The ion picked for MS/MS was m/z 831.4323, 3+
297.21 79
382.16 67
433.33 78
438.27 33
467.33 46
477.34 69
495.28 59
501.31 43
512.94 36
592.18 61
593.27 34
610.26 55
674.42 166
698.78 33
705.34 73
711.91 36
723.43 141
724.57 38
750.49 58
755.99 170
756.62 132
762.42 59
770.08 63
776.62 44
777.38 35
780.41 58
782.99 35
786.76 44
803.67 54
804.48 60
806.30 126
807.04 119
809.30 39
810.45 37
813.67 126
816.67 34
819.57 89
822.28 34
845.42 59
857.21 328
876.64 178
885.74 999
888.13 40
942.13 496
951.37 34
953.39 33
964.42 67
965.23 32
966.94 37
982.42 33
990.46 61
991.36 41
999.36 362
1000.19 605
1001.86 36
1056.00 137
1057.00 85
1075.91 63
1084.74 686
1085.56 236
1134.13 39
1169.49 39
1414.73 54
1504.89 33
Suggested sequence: GPAVGIDLGTTYSC(+57.02)VGVFQHGK(+229.16) (prob. 99%)
Formula: C108[13C]4H175N28[15N]O33S
Calculated monoisotopic mass: 2491.2732 Da
Error: +0.7 ppm
Identified fragments:
885.74 y14++
1084.74 y18++
942.13 y15++
999.36 y16++
857.21 y13++
876.64 y14-H2O++
755.99 y11++
674.42 y10++
723.43 b8
1056.00 y17++
806.30 y12++
433.33 y2
705.34 b8-H2O
477.34 b6-H2O
382.16 b5
495.28 b6
762.42 b9-H2O
845.42 y5
780.41 b9
610.26 b7
501.31 y7++
1134.13 y19++
724.57 b8 M+1
982.42 b11

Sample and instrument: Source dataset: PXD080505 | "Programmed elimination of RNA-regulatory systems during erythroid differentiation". The study's record names Homo sapiens and Mus musculus. Conditions of this sample: material: sorted blood reticulocytes; method: TMT multiplexed, SPS-MS3 with FAIMS; fraction: BPRP fraction 07. The protease here was trypsin. Fragmentation technique: CID. Fragments were measured at unit resolution, so match them within 0.5 m/z.